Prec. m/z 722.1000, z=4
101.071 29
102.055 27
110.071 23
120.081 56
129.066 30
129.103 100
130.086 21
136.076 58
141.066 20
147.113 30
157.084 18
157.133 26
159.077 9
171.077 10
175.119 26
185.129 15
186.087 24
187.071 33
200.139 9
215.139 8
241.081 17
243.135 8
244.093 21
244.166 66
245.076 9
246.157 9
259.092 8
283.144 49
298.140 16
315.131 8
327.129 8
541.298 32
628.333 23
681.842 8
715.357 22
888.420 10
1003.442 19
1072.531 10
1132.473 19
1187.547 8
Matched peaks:
| m/z | ion |
|---|---|
| 129.103 | y(1)-H2O |
| 244.166 | y(2) |
| 541.298 | y(5) |
| 129.066 | b(2) |
| 147.113 | y(1) |
| 101.071 | a(2) |
| 102.055 | imm(E) |
| 186.087 | b(3) |
| 628.333 | y(6) |
| 715.357 | y(7) |
| 130.086 | y(1)-NH3 |
| 244.093 | int. GGE |
| 298.140 | int. PAE |
| 1072.531 | y(11) |
| 315.131 | b(4) |
| 1187.547 | y(12) |
Peptide matches:
* AGGEELDEGVAKDNAKIDGATQSSPAEPK isolated at M+1, probability 80%
* AGGEELDEGVAKDN(deam)AKIDGATQSSPAEPK, probability 10%
Either deamidation, or the instrument picked a heavier isotope.
Precursor neutral mass: 2884.371 Da (M+1 peak)

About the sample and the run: The biological material was derived from Homo sapiens. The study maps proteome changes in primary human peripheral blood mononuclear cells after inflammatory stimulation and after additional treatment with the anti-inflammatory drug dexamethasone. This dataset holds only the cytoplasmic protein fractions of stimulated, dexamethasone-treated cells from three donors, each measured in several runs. Sample conditions: material: peripheral blood mononuclear cells; treatment: inflammatory stimulation plus dexamethasone; extract: cytoplasmic proteins. Proteins were digested with trypsin. Fragmented using HCD.